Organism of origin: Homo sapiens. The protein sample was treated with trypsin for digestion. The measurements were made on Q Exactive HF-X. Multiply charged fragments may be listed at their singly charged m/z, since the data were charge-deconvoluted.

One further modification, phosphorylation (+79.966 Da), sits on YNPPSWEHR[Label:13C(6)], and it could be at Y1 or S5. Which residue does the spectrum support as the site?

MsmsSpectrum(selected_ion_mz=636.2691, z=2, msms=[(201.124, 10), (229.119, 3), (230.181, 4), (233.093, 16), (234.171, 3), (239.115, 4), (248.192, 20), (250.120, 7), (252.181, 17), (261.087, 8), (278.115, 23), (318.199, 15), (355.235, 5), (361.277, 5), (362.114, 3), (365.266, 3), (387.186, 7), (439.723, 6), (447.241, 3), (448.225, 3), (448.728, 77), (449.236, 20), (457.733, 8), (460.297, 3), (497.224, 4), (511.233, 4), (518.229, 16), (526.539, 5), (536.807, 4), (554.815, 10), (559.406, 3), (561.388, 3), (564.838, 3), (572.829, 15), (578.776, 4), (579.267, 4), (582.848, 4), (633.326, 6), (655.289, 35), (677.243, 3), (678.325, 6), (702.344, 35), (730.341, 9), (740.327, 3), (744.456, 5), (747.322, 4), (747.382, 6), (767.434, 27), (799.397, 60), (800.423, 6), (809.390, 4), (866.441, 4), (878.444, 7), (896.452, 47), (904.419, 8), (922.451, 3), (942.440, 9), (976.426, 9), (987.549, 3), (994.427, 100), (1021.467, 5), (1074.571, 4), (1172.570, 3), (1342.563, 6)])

b(2) at 278.115 and y(7) at 994.427 can be explained by S5 but not by Y1. The site turns out to be S5: YNPPS[Phospho]WEHR[Label:13C(6)].

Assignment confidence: 99%
Fragment ions: 994.427 y(7), 448.728 y(7)-H3PO4++, 799.397 y(6)-H3PO4, 896.452 y(7)-H3PO4, 702.344 y(5)-H3PO4, 278.115 b(2), 318.199 y(2), 976.426 y(7)-H2O, 261.087 b(2)-NH3, 250.120 a(2), 633.326 y(4), 447.241 y(3), 362.114 internal-PPS[Phospho]